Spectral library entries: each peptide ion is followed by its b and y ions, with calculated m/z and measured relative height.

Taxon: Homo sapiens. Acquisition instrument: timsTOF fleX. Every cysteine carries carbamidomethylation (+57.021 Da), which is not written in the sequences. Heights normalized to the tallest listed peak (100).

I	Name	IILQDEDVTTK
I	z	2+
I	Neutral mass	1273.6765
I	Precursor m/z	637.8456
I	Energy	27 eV
mz Height assignment
1161.5997 40 y10
1048.5157 100 y9
935.4316 86 y8
807.3730 79 y7
692.3461 56 y6
583.3450 42 b5
563.3035 43 y5
468.3181 71 b4
448.2766 59 y4
340.2595 19 b3
227.1754 88 b2

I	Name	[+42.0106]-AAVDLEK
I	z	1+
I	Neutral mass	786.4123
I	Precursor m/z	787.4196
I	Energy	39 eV
mz Height assignment
674.3719 91 y6
641.3141 78 b6
512.2715 36 b5
504.2664 100 y4
399.1874 76 b4
389.2395 51 y3
284.1605 62 b3
276.1554 64 y2

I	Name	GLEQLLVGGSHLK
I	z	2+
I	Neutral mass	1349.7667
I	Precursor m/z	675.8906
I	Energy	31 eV
mz Height assignment
1091.5844 9 b11
1051.6259 14 y10
954.5255 16 b10
923.5673 37 y9
867.4935 10 b9
810.4832 25 y8
810.4720 36 b8
753.4505 70 b7
697.3992 100 y7
654.3821 40 b6
598.3307 37 y6
541.3093 26 y5
541.2980 25 b5
484.2878 16 y4
428.2140 35 b4
397.2558 14 y3
300.1554 17 b3
260.1969 6 y2

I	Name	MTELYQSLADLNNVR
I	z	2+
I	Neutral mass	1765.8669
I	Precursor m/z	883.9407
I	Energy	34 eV
mz Height assignment
1405.7434 17 y12
1379.6511 17 b12
1292.6593 26 y11
1265.6083 18 b11
1129.5961 35 y10
1037.4972 22 b9
1001.5374 43 y9
966.4601 39 b8
914.5054 69 y8
853.3760 63 b7
801.4213 48 y7
766.3440 68 b6
730.3842 46 y6
638.2854 57 b5
615.3573 54 y5
502.2732 38 y4
475.2221 39 b4
362.1380 100 b3

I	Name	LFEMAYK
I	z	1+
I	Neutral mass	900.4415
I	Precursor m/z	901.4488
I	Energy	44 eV
mz Height assignment
788.3647 62 y6
755.3433 65 b6
592.2800 85 b5
521.2429 100 b4
512.2537 65 y4
381.2133 94 y3

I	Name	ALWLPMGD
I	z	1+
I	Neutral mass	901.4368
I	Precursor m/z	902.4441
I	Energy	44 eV
mz Height assignment
769.4066 51 b7
718.3229 20 y6
712.3851 21 b6
581.3446 19 b5
532.2436 43 y5
484.2918 49 b4
419.1595 100 y4
371.2078 57 b3
322.1067 55 y3

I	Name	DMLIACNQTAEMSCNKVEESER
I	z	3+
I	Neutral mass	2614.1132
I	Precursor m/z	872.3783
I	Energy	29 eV
mz Height assignment
1128.4882 27 y19²⁺
1071.9460 100 y18²⁺
1048.4495 37 b18²⁺
1036.4275 52 y17²⁺
956.4122 63 y16²⁺
704.3106 33 b6
684.7977 21 y11²⁺
544.2800 54 b5
473.2428 47 b4
391.1936 30 y3
360.1588 68 b3
247.0747 45 b2

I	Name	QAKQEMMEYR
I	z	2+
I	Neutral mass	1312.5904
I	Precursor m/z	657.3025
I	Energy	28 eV
mz Height assignment
1114.5020 62 y8
986.4070 99 y7
858.3484 73 y6
729.3058 12 y5
467.2249 100 y3

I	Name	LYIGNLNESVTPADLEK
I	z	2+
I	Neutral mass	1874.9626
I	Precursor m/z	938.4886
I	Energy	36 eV
mz Height assignment
1486.7384 18 y14
1315.6740 41 y12
1204.6208 29 b11
1202.5900 31 y11
1103.5731 58 b10
1088.5470 40 y10
959.5044 44 y9
917.4727 23 b8
788.4301 70 b7
773.4039 48 y7
674.3872 55 b6
672.3563 57 y6
504.2664 100 y4
390.2387 33 b3
389.2395 21 y3
277.1547 47 b2

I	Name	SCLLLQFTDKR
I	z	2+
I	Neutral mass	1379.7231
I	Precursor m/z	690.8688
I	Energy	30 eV
mz Height assignment
1133.6677 40 y9
1078.5238 30 b9
1020.5837 32 y8
907.4996 58 y7
862.4492 47 b7
794.4155 58 y6
666.3569 31 y5
587.3221 45 b5
519.2885 53 y4
474.2381 100 b4
361.1540 74 b3
303.2139 75 y2
248.0699 76 b2

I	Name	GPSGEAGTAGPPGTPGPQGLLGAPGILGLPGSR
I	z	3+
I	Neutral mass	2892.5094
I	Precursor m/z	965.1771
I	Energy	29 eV
mz Height assignment
1207.7157 32 y13
1137.5171 45 b14
1094.6317 44 y12
1083.6051 27 y24²⁺
1055.0944 41 y23²⁺
1037.6102 38 y11
966.5731 100 y10
882.3952 77 b11
879.0071 49 y19²⁺
869.5203 66 y9
785.3424 59 b10
728.3210 30 b9
699.4148 59 y7
657.2839 31 b8
586.3307 45 y6
556.2361 19 b7
547.8195 22 y12²⁺
529.3093 33 y5
519.3087 46 y11²⁺
483.7902 79 y10²⁺
428.1776 38 b5
416.2252 30 y4

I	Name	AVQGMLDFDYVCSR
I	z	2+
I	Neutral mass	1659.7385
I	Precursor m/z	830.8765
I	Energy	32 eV
mz Height assignment
1362.5817 20 y11
1305.5602 38 y10
1239.5714 9 b11
1174.5198 22 y9
1140.5031 38 b10
1061.4357 18 y8
977.4397 30 b9
946.4088 37 y7
862.4128 47 b8
799.3403 23 y6
715.3444 100 b7
684.3134 32 y5
600.3174 57 b6
521.2501 44 y4
487.2333 87 b5
422.1816 50 y3
356.1928 47 b4
299.1714 47 b3